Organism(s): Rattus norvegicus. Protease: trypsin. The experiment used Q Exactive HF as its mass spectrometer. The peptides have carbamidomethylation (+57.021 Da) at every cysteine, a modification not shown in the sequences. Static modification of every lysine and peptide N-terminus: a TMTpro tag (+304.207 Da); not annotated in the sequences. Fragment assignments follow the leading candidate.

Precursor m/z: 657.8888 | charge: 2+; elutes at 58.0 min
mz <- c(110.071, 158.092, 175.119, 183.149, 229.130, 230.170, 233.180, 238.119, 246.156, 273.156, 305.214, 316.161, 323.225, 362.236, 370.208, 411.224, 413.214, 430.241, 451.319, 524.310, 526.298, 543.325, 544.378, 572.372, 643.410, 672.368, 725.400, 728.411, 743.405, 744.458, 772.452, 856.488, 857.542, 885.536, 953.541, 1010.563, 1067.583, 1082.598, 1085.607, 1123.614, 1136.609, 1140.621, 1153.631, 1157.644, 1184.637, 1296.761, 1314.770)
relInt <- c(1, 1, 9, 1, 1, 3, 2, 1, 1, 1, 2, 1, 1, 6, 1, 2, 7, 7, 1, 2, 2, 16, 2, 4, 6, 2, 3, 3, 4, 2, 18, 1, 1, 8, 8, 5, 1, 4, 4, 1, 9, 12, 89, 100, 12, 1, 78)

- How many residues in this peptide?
  A total of 10 residues.

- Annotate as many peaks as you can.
  158.092	y1-NH3
175.119	y1
229.130	y2-NH3
246.156	y2
305.214	whole tag
316.161	y3-NH3
362.236	b1
411.224	internal PLAE
413.214	y4-NH3
430.241	y4
524.310	internal PLAEL
526.298	y5-NH3
543.325	y5
544.378	a3
572.372	b3
643.410	b4
672.368	y6
725.400	y7-H2O
743.405	y7
744.458	a5
772.452	b5
856.488	y8
857.542	a6
885.536	b6
953.541	y9
1314.770	precursor

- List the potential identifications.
  GPLAELPSAR
Conf.: confident
Runners-up: none close

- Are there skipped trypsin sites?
  No site was missed.

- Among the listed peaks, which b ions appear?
  b1, b3, b4, b5 and b6.

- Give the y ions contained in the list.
  y1, y2, y4, y5, y6, y7, y8 and y9.

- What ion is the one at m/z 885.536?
  Assignment for m/z 885.536: b6, i.e. the first 6 residues (GPLAEL), charge 1+.